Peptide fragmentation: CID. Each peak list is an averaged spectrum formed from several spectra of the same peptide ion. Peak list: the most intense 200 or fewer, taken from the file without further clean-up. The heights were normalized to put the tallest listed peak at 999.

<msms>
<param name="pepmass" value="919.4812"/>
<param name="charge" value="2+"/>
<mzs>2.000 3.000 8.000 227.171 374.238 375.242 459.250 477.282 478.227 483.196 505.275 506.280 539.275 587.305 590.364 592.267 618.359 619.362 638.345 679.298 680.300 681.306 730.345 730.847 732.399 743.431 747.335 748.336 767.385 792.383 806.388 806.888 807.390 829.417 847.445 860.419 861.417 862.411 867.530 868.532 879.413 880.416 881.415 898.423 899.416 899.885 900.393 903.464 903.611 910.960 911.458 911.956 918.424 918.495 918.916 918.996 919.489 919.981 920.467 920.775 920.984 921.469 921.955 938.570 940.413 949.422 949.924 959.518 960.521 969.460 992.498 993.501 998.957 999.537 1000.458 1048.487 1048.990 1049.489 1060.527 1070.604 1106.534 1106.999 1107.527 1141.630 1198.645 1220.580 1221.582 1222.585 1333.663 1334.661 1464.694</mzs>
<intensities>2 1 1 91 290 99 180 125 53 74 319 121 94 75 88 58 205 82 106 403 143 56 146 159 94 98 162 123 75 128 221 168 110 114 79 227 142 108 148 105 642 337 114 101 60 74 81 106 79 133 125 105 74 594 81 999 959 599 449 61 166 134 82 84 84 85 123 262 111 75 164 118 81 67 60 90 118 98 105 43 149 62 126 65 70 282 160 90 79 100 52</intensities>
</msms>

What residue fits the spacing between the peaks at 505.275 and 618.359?
gap=113.084; residue=leucine or isoleucine (L/I); residue mass=113.084

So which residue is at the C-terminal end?
K, that is, lysine.

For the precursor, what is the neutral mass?
By the relation M = (m/z − 1.00728) × 2, M is 1836.948 Da.

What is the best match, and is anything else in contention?
ILFMINNISISNMEAK (prob. 99%)

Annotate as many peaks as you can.
| m/z | ion |
|---|---|
| 227.171 | b2 |
| 374.238 | b3 |
| 375.242 | b3 iso1 |
| 477.282 | a4 |
| 478.227 | y4 |
| 505.275 | b4 |
| 506.280 | b4 iso1 |
| 590.364 | a5 |
| 592.267 | y5 |
| 618.359 | b5 |
| 619.362 | b5 iso1 |
| 679.298 | y6 |
| 680.300 | y6 iso1 |
| 681.306 | y6 iso2 |
| 732.399 | b6 |
| 792.383 | y7 |
| 806.388 | y14^2 |
| 806.888 | y14^2 iso1 |
| 807.390 | y14^2 iso2 |
| 829.417 | b7-17 |
| 879.413 | y8 |
| 880.416 | y8 iso1 |
| 881.415 | y8 iso2 |
| 910.960 | parent-17^2 |
| 911.458 | parent-17^2 iso1 |
| 911.956 | parent-17^2 iso2 |
| 959.518 | b8 |
| 960.521 | b8 iso1 |
| 992.498 | y9 |
| 993.501 | y9 iso1 |
| 1106.534 | y10 |
| 1107.527 | y10 iso1 |
| 1141.630 | b10-18 |
| 1220.580 | y11 |
| 1221.582 | y11 iso1 |
| 1222.585 | y11 iso2 |
| 1333.663 | y12 |
| 1334.661 | y12 iso1 |
| 1464.694 | y13 |